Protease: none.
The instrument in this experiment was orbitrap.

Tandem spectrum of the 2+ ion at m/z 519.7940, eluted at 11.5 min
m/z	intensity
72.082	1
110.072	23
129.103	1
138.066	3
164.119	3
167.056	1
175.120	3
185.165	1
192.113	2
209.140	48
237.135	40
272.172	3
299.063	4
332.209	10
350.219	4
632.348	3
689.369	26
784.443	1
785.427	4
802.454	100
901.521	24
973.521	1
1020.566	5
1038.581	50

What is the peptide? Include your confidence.
HVIGGTNKGR (99%)

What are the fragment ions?
- Imm-V, 72.08
- Imm-H, 110.07
- y1, 175.12
- a2, 209.14
- b2, 237.14
- b3-18, 332.21
- b3, 350.22
- y6, 632.35
- y7, 689.37
- y8-18, 784.44
- y8-17, 785.43
- y8, 802.45
- y9, 901.52
- p, 1038.58

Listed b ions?
b2 and b3.

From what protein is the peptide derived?
WD repeat-containing protein 89 (WDR89, Q96FK6), residues 290 to 299.

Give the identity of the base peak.
The identity of the m/z 802.454 peak is y8: the last 8 residues (IGGTNKGR), charge 1+.